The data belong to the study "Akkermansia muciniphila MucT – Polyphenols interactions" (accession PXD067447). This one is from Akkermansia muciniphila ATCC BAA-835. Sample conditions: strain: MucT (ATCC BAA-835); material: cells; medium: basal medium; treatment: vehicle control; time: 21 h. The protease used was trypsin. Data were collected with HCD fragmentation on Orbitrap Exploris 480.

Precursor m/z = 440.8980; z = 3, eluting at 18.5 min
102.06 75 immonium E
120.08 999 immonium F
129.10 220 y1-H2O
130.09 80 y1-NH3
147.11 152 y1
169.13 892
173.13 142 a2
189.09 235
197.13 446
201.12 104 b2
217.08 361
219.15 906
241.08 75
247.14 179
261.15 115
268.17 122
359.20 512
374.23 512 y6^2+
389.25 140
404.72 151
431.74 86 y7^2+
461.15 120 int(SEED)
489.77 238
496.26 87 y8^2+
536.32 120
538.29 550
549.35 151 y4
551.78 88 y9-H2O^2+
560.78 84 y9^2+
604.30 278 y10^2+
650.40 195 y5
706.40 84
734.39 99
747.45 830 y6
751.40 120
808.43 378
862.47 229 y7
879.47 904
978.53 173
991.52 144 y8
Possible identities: {"LSEEDPTFRVK": 0.99}
Modified residues: none
Molecular formula: C58H93N15O20
Intensity explained: 40%
Bonds covered: 8 of 10
Protein: Elongation factor G (fusA, B2UMU2)
Protein's organism: Akkermansia muciniphila
Order taken from the database: F8-V10
Probably mixed in: FVPVAGGSAFKNK (3+), giving 247.14 [b2] | 261.15 [y2] | 389.25 [y3] | 536.32 [y4] | 808.43 [y8] | 879.47 [y9] | 978.53 [y10]